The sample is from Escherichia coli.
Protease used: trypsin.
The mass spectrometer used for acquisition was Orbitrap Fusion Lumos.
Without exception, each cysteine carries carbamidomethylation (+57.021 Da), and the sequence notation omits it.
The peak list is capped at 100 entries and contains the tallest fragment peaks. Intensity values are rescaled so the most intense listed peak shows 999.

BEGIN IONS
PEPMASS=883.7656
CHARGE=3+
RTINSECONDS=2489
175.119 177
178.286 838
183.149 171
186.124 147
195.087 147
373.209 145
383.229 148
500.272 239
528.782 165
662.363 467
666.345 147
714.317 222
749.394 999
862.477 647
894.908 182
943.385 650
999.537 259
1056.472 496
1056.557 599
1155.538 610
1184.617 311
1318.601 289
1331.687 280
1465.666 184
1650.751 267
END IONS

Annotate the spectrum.
* 749.394 = y7
* 943.385 = b9
* 862.477 = y8
* 1155.538 = b11
* 1056.557 = y10
* 1056.472 = b10
* 662.363 = y6
* 1184.617 = y11
* 1318.601 = b12
* 1331.687 = y12
* 1650.751 = b15
* 999.537 = y9
* 500.272 = y9^2
* 714.317 = b6
* 1465.666 = b13
* 175.119 = y1
* 528.782 = y10^2
* 666.345 = y12^2
* 195.087 = int. GH

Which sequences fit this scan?
ARNEQDGGDLVYFQGHISPGVYAR
Confidence in the match: 0.99
Next best: none

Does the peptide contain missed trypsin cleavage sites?
1 skipped, after R2.

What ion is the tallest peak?
m/z 749.394 is due to y7, that is, the last 7 residues (SPGVYAR), charge 1+.

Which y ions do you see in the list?
y1, y6, y7, y8, y9, y10, y11 and y12.

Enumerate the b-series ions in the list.
b6, b9, b10, b11, b12, b13 and b15.